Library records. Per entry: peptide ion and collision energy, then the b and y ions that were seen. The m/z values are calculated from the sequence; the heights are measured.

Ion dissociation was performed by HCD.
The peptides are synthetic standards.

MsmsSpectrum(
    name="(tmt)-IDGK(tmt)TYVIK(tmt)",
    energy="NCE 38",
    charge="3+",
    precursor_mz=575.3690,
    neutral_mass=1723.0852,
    peaks={343.254: (25, "b(1)+"), 376.276: (63, "y(1)+"), 436.784: (13, "b(4)++"), 458.281: (58, "b(2)+"), 487.308: (18, "b(5)++"), 489.360: (44, "y(2)+"), 568.839: (34, "b(6)++"), 588.428: (22, "y(3)+"), 605.402: (7, "y(6)++"), 618.374: (38, "b(7)++"), 633.913: (100, "y(7)++"), 674.916: (20, "b(8)++"), 691.426: (52, "y(8)++"), 751.492: (18, "y(4)+"), 852.539: (14, "y(5)+")}
)

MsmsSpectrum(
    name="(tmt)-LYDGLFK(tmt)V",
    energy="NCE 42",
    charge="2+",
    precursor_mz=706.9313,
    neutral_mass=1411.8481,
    peaks={343.254: (94, "b(1)+"), 475.344: (41, "y(2)+"), 506.318: (28, "b(2)+"), 621.345: (100, "b(3)+"), 648.392: (8, "b(7)++"), 678.366: (40, "b(4)+"), 735.497: (7, "y(4)+"), 791.450: (36, "b(5)+"), 792.518: (54, "y(5)+"), 907.545: (14, "y(6)+"), 938.518: (15, "b(6)+"), 1070.608: (17, "y(7)+")}
)

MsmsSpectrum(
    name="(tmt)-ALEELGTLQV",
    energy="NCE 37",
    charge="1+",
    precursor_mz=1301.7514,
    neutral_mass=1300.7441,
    peaks={246.145: (2, "y(2)+"), 301.207: (57, "b(1)+"), 414.291: (39, "b(2)+"), 543.334: (69, "b(3)+"), 672.377: (100, "b(4)+"), 785.461: (31, "b(5)+"), 842.482: (38, "b(6)+"), 943.530: (23, "b(7)+"), 1056.614: (4, "b(8)+"), 1184.672: (3, "b(9)+")}
)

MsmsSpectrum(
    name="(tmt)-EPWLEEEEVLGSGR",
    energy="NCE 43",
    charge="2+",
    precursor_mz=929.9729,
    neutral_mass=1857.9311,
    peaks={175.119: (28, "y(1)+"), 232.140: (9, "y(2)+"), 319.172: (8, "y(3)+"), 359.213: (100, "b(1)+"), 376.194: (19, "y(4)+"), 456.266: (22, "b(2)+"), 489.278: (20, "y(5)+"), 588.346: (29, "y(6)+"), 642.345: (27, "b(3)+"), 717.389: (23, "y(7)+"), 755.429: (19, "b(4)+"), 846.432: (21, "y(8)+"), 884.472: (17, "b(5)+"), 975.474: (17, "y(9)+"), 1013.514: (11, "b(6)+"), 1104.517: (15, "y(10)+"), 1142.557: (7, "b(7)+"), 1217.601: (20, "y(11)+"), 1271.599: (11, "b(8)+"), 1403.680: (6, "y(12)+"), 1483.752: (4, "b(10)+"), 1500.733: (27, "y(13)+")}
)

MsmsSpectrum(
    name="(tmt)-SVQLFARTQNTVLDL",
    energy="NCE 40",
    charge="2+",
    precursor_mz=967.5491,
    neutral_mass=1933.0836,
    peaks={132.102: (6, "y(1)+"), 247.129: (15, "y(2)+"), 317.202: (100, "b(1)+"), 416.271: (51, "b(2)+"), 544.329: (97, "b(3)+"), 566.837: (3, "b(8)++"), 630.867: (10, "b(9)++"), 657.413: (79, "b(4)+"), 687.888: (32, "b(10)++"), 738.412: (37, "b(11)++"), 787.946: (19, "b(12)++"), 804.482: (53, "b(5)+"), 844.488: (7, "b(13)++"), 875.519: (33, "b(6)+"), 902.002: (22, "b(14)++"), 1059.579: (4, "y(9)+"), 1130.616: (4, "y(10)+"), 1132.668: (4, "b(8)+"), 1277.685: (11, "y(11)+"), 1390.769: (8, "y(12)+"), 1518.828: (4, "y(13)+"), 1574.885: (4, "b(12)+")}
)

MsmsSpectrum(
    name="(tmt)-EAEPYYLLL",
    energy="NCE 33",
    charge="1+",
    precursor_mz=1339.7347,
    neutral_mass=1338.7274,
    peaks={245.186: (2, "y(2)+"), 359.213: (27, "b(1)+"), 430.250: (30, "b(2)+"), 559.292: (100, "b(3)+"), 656.345: (14, "b(4)+"), 781.449: (1, "y(6)+"), 819.409: (26, "b(5)+"), 982.472: (24, "b(6)+"), 1095.556: (10, "b(7)+"), 1208.640: (3, "b(8)+")}
)

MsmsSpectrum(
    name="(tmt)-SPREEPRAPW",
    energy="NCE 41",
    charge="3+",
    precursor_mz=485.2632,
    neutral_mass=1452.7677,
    peaks={205.097: (15, "y(1)+"), 285.682: (21, "b(3)++"), 302.150: (76, "y(2)+"), 313.674: (1, "y(5)++"), 317.202: (66, "b(1)+"), 350.203: (20, "b(4)++"), 373.187: (9, "y(3)+"), 414.724: (65, "b(5)++"), 463.251: (17, "b(6)++"), 529.288: (6, "y(4)+"), 541.301: (5, "b(7)++"), 569.294: (19, "y(9)++"), 626.341: (100, "y(5)+"), 755.383: (9, "y(6)+"), 828.441: (4, "b(5)+"), 884.426: (17, "y(7)+"), 925.494: (8, "b(6)+")}
)

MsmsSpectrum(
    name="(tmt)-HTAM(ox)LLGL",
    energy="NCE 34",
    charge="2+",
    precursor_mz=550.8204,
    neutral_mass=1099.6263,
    peaks={132.102: (2, "y(1)+"), 189.123: (4, "y(2)+"), 302.207: (2, "y(3)+"), 343.678: (100, "b(4)++"), 367.229: (3, "b(1)+"), 400.220: (21, "b(5)++"), 468.277: (2, "b(2)+"), 485.273: (1, "b(7)++"), 539.314: (9, "b(3)+"), 686.349: (18, "b(4)+"), 799.433: (12, "b(5)+"), 912.517: (1, "b(6)+"), 969.539: (1, "b(7)+")}
)

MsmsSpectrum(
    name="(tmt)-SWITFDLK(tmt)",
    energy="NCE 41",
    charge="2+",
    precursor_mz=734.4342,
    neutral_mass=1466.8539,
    peaks={317.202: (100, "b(1)+"), 376.276: (52, "y(1)+"), 489.360: (86, "y(2)+"), 503.282: (81, "b(2)+"), 604.387: (19, "y(3)+"), 616.366: (35, "b(3)+"), 717.413: (20, "b(4)+"), 751.455: (13, "y(4)+"), 852.503: (20, "y(5)+"), 864.482: (4, "b(5)+"), 965.587: (7, "y(6)+"), 979.509: (25, "b(6)+"), 1092.593: (2, "b(7)+"), 1151.666: (3, "y(7)+")}
)

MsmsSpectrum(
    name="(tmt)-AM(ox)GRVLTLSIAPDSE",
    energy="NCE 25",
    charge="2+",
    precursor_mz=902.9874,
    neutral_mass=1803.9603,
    peaks={235.092: (4, "y(2)+"), 301.207: (5, "b(1)+"), 350.119: (2, "y(3)+"), 447.172: (91, "y(4)+"), 448.243: (2, "b(2)+"), 518.209: (35, "y(5)+"), 544.328: (5, "b(8)++"), 587.844: (8, "b(9)++"), 631.293: (2, "y(6)+"), 644.386: (26, "b(10)++"), 661.365: (1, "b(4)+"), 679.905: (97, "b(11)++"), 718.325: (4, "y(7)+"), 728.431: (4, "b(12)++"), 760.434: (1, "b(5)+"), 785.945: (100, "b(13)++"), 829.461: (21, "b(14)++"), 831.409: (1, "y(8)+"), 873.518: (4, "b(6)+"), 932.457: (1, "y(9)+"), 1087.650: (5, "b(8)+"), 1174.682: (2, "b(9)+"), 1287.766: (7, "b(10)+"), 1357.732: (1, "y(13)+"), 1358.803: (17, "b(11)+")}
)

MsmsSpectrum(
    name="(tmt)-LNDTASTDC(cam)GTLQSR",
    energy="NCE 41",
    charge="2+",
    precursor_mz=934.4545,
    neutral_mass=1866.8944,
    peaks={175.119: (52, "y(1)+"), 262.151: (12, "y(2)+"), 343.254: (33, "b(1)+"), 390.210: (11, "y(3)+"), 457.297: (21, "b(2)+"), 503.294: (8, "y(4)+"), 572.324: (69, "b(3)+"), 604.341: (5, "y(5)+"), 661.363: (11, "y(6)+"), 673.372: (22, "b(4)+"), 744.409: (31, "b(5)+"), 821.393: (100, "y(7)+"), 831.441: (16, "b(6)+"), 932.489: (8, "b(7)+"), 936.420: (15, "y(8)+"), 1037.468: (6, "y(9)+"), 1047.516: (23, "b(8)+"), 1124.500: (7, "y(10)+"), 1195.537: (5, "y(11)+"), 1207.546: (2, "b(9)+"), 1264.568: (4, "b(10)+"), 1296.585: (19, "y(12)+"), 1365.615: (3, "b(11)+"), 1525.655: (4, "y(14)+")}
)

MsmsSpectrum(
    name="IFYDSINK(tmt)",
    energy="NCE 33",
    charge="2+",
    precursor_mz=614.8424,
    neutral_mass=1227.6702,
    peaks={261.160: (50, "b(2)+"), 376.276: (31, "y(1)+"), 424.223: (3, "b(3)+"), 484.766: (4, "y(6)++"), 490.319: (100, "y(2)+"), 539.250: (4, "b(4)+"), 558.300: (3, "y(7)++"), 603.403: (30, "y(3)+"), 626.282: (5, "b(5)+"), 690.435: (47, "y(4)+"), 805.462: (49, "y(5)+"), 968.525: (52, "y(6)+"), 1115.593: (4, "y(7)+")}
)